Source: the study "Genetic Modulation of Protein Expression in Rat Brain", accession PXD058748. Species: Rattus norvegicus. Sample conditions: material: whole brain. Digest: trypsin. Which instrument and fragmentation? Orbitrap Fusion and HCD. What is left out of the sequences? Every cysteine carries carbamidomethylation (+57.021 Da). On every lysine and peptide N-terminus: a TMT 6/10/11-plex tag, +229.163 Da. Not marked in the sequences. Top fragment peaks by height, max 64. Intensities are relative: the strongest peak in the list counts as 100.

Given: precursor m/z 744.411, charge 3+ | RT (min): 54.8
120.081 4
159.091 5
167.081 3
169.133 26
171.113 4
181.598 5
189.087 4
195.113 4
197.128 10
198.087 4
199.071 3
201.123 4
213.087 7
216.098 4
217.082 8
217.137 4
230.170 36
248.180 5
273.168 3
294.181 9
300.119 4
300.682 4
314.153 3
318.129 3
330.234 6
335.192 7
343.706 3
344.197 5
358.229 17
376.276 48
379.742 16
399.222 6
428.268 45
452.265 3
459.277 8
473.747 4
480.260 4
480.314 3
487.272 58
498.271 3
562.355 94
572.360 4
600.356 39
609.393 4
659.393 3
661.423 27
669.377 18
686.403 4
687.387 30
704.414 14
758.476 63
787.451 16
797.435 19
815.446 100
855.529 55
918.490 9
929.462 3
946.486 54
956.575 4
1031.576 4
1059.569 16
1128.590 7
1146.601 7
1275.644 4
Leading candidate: QELSQMLSETPPVWK
Confidence: 99%
Alternatives: none
PTMs: only the fixed ones; Share of listed intensity explained: 90%; Organism: Rattus norvegicus; Residues whose order the peaks leave open: none
Explained peaks:
ion	m/z
y1	376.276
y2	562.355
y3	661.423
y4	758.476
y4^2	379.742
y5	855.529
y5^2	428.268
y6	956.575
b1	358.229
b2	487.272
b3	600.356
b4	687.387
b5	815.446
b6	946.486
b7	1059.569
b8	1146.601
b9	1275.644
y2-NH3^2	273.168
b4-H2O	669.377
b5-H2O	797.435
b6-NH3	929.462
b8-H2O	1128.590
a1	330.234
a2	459.277
a3	572.360
a4	659.393
a5	787.451
a6	918.490
a7	1031.576
internal PV-CO	169.133
internal SE-CO	189.087
internal PP	195.113
internal PV	197.128
internal SQ-H2O	198.087
internal SE-H2O	199.071
internal LS	201.123
internal SQ	216.098
internal SE	217.082
internal PPV	294.181
internal SET-H2O	300.119
internal SET	318.129
internal PPVW	480.260
imm(W)	159.091
whole tag	230.170